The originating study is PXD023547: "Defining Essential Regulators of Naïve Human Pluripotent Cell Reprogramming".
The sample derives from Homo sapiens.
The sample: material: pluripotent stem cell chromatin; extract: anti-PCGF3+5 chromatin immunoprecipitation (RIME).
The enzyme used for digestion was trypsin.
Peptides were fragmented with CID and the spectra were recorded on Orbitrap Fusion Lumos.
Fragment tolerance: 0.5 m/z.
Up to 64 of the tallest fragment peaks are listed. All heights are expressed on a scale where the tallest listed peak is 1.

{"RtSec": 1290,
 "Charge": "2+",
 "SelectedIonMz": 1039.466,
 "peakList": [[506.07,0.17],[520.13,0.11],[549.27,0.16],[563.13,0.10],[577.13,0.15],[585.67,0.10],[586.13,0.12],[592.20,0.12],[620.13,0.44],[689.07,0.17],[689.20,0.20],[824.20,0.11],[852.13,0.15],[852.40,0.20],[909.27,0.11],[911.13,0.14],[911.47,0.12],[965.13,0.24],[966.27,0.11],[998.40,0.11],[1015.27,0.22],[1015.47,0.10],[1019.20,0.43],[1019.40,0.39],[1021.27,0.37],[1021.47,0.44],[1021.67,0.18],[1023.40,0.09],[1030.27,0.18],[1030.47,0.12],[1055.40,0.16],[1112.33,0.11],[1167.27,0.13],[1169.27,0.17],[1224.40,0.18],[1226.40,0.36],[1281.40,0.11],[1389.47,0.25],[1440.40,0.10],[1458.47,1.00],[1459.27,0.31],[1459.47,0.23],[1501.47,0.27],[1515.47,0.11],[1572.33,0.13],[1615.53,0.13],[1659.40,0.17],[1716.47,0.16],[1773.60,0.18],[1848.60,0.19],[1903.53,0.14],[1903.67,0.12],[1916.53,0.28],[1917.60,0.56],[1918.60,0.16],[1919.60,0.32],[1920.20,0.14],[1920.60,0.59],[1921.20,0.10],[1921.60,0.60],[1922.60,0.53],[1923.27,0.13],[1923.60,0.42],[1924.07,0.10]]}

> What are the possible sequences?
(tmtpro)-GGSGGS(-h2o)YGGGGSGGGYGGGSGSR
Est. probability: 85%
Alternatives: something else - 15%

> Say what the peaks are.
520.13	y6+
577.13	y7+
911.13	y11+
998.40	y12+
1055.40	y13+
1112.33	y14+
1169.27	y15+
585.67	y15++
1226.40	y16+
1389.47	y17+
1458.47	y18+
1515.47	y19+
1659.40	y21+
1716.47	y22+
506.07	b3+
563.13	b4+
620.13	b5+
689.20	b6+
852.40	b7+
909.27	b8+
1023.40	b10+
1167.27	b12+
1224.40	b13+
1281.40	b14+
1501.47	b16+
1615.53	b18+
1903.67	b22+
592.20	a5+
824.20	a7+
1030.27	parent-H2O++
1459.27	y18+ isotope

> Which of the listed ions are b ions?
b3, b4, b5, b6, b7, b8, b10, b12, b13, b14, b16, b18 and b22.